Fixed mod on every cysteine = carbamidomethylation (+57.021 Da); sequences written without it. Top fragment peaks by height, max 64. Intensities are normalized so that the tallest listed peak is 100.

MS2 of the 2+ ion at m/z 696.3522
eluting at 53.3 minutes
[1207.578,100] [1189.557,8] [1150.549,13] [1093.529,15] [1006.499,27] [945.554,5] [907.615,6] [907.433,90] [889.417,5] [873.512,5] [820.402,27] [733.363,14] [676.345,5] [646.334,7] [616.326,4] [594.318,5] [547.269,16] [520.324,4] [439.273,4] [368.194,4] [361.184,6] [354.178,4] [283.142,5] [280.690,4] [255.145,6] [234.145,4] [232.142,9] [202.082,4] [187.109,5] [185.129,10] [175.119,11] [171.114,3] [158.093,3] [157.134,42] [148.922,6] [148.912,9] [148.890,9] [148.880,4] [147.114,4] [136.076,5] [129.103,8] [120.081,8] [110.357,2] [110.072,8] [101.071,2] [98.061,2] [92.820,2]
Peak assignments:
157.134	a2
158.093	y1-17
171.114	IG internal
175.119	y1
185.129	b2
187.109	SV internal
202.082	GGS internal
232.142	y2
361.184	y3
368.194	b5-18
547.269	y4
646.334	y5
733.363	y6
820.402	y7
889.417	y8-18
907.433	y8
1006.499	y9
1093.529	y10
1150.549	y11
1189.557	y12-18
1207.578	y12
Candidates, best first:
- AIGGSVSSSVWEGR - high
Mods: none; Theoretical neutral mass: 1390.6841 Da; Bonds covered: 12 of 13; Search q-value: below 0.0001; Observed mass: 1390.690 Da; Stretches of unproven order: A1-I2

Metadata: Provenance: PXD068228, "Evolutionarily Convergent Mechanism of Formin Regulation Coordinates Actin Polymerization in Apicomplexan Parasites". The origin of the sample is Toxoplasma gondii ME49. Proteins were digested with trypsin. The mass spectrometer was Orbitrap Eclipse.